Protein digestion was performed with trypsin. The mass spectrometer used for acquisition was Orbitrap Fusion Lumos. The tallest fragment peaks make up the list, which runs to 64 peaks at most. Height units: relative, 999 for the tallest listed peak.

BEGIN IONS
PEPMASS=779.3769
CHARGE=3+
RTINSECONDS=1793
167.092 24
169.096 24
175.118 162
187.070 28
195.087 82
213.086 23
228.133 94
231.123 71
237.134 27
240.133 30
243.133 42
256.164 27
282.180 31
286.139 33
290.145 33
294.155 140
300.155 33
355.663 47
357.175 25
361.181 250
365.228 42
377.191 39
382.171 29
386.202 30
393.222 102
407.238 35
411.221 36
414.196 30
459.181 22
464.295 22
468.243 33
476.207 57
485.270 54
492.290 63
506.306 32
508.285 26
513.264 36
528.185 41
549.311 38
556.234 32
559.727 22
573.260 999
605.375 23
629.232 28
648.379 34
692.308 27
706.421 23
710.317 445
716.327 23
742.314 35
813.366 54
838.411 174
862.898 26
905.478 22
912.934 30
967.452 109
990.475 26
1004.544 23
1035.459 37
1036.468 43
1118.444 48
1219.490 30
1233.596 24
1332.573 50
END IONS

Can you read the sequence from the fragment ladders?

A neutral mass of 2335.109 Da follows from the precursor at m/z 779.3769 with charge 3+.

y series (read from the C-terminus; start 19.018, water plus a proton):
y1 175.118: +156.100 = R
y2 290.145: +115.027 = D
y3 361.181: +71.036 = A
y4 476.207: +115.026 = D
y5 573.260: +97.053 = P
y6 710.317: +137.057 = H
y7 838.411: +128.094 = K
y8 967.452: +129.041 = E
y9 1118.444: +150.992 = C(+47.98)
y10 1219.490: +101.046 = T
y11 1332.573: +113.083 = L/I
Between the last y ion and the whole peptide (MH+): 1003.54 = a stretch that the mass alone does not identify

b series (read from the N-terminus; start 1.007, a proton):
b(n) 228.133: +227.126 = a gap that may be A + R, or L/I + N, or Q + V (this step gives no order)
b(n) 357.175: +129.042 = E
b(n) 414.196: +57.021 = G
b(n) 513.264: +99.068 = V
b(n) 905.478: +392.214 = a stretch that the mass alone does not identify
b(n) 1004.544: +99.066 = V

Result: <gap 227.126>EGV<gap 392.214>VLTC(triox)EKHPDADR, incomplete where a mass is shown. Mass does not tell L from I, so L stands for either.

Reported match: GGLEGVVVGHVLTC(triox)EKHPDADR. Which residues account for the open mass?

- GGL: calculated 227.127, observed 227.126
- VVGH: calculated 392.217, observed 392.214
The peptide's calculated mass is 2335.123 Da.

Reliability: strong
Peak identities: 167.09 (internal-GH-CO), 175.12 (y1), 187.07 (internal-EG), 195.09 (internal-GH), 213.09 (internal-PD), 228.13 (b3), 237.13 (internal-HV), 243.13 (internal-LE), 256.16 (internal-GVV), 286.14 (internal-EGV), 290.15 (y2), 294.16 (internal-VGH), 300.16 (internal-GLE), 355.66 (y6²⁺), 357.18 (b4), 361.18 (y3), 386.20 (a5), 393.22 (internal-VVGH), 407.24 (internal-GHVL), 414.20 (b5), 459.18 (y4-NH3), 476.21 (y4), 485.27 (a6), 513.26 (b6), 556.23 (y5-NH3), 559.73 (y9²⁺), 573.26 (y5), 692.31 (y6-H2O), 710.32 (y6), 716.33 (y12²⁺), 813.37 (y14²⁺), 838.41 (y7), 862.90 (y15²⁺), 905.48 (b10), 967.45 (y8), 990.48 (y18²⁺), 1004.54 (b11), 1118.44 (y9), 1219.49 (y10), 1332.57 (y11)